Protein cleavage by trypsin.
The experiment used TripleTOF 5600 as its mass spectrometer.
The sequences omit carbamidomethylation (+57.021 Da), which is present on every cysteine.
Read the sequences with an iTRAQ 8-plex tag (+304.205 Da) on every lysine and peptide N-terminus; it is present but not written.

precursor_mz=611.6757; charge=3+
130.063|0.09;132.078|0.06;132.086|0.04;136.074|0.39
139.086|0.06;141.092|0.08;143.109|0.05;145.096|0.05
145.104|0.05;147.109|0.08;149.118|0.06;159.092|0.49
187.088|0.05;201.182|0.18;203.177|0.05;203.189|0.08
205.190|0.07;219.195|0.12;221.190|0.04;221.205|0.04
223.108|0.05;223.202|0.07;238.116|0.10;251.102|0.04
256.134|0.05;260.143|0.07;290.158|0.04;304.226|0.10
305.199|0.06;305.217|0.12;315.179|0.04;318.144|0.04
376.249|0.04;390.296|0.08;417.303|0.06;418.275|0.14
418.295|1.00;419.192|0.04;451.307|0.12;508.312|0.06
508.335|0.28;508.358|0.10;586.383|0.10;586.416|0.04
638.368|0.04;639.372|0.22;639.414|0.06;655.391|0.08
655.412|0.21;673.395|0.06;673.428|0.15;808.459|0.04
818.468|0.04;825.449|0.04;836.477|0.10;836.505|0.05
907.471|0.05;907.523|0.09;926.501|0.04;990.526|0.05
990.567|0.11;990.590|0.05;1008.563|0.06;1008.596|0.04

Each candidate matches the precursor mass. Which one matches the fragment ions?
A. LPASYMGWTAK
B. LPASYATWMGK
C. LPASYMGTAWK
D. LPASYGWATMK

B = LPASYATWMGK. b and y ion matches: 4 for A, 10 for B, 4 for C and 4 for D.

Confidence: 0.99
Explained peaks: 136.07 = Imm-Y | 159.09 = Imm-W | 223.11 = SY-CO internal | 251.10 = SY internal | 390.30 = a1 | 418.30 = b1 | 419.19 = PASY internal | 451.31 = y1 | 508.34 = y2 | 586.38 = b3 | 639.37 = y3 | 655.41 = b4-H2O | 673.43 = b4 | 818.47 = b5-H2O | 825.45 = y4 | 836.48 = b5 | 907.52 = b6 | 926.50 = y5 | 990.57 = b7-H2O | 1008.56 = b7